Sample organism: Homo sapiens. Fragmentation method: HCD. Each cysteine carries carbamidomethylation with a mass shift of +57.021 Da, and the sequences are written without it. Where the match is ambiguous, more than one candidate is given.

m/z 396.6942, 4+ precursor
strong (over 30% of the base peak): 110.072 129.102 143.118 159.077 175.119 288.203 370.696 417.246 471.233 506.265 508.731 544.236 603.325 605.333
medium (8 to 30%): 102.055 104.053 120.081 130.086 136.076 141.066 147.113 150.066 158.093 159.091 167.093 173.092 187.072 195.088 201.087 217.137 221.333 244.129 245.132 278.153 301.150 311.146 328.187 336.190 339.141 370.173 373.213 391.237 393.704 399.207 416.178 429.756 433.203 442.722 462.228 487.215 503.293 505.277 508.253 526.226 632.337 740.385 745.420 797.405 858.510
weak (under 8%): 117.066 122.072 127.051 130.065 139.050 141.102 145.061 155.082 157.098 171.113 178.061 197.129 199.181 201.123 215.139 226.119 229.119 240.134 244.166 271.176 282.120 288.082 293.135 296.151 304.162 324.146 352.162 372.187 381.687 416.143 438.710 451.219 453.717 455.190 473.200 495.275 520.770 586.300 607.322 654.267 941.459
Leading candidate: KDGDAGVGSGHWELR (confidence 0.99)
Mods: none | Molecular formula: C67H102N22O23 | Precursor error: -0.7 ppm | Protein match: Diacylglycerol O-acyltransferase 1 (DGAT1, O75907) | Location: 53-67 | Taxon: Homo sapiens
Identified fragments:
- E immonium, 102.055
- H immonium, 110.072
- internal GS-CO, 117.066
- internal GS-H2O, 127.051
- internal GV-CO, 129.102
- internal GS, 145.061
- internal GV, 157.098
- y1-NH3, 158.093
- internal DA-CO, 159.077
- W immonium, 159.091
- internal GH-CO, 167.093
- y1, 175.119
- internal DA, 187.072
- internal GH, 195.088
- b2-H2O, 226.119
- b2, 244.129
- y2-NH3, 271.176
- internal SGH, 282.120
- internal DGD, 288.082
- y2, 288.203
- internal HW-CO, 296.151
- b3, 301.150
- internal HW, 324.146
- internal GSGH, 339.141
- y5++, 370.696
- y6++, 399.207
- b4, 416.178
- y3, 417.246
- y7++, 442.722
- y8-H2O++, 462.228
- y8++, 471.233
- b5, 487.215
- y9++, 520.770
- b6-H2O, 526.226
- b6, 544.236
- y4-NH3, 586.300
- y4, 603.325
- y5, 740.385
- y6, 797.405
- y8, 941.459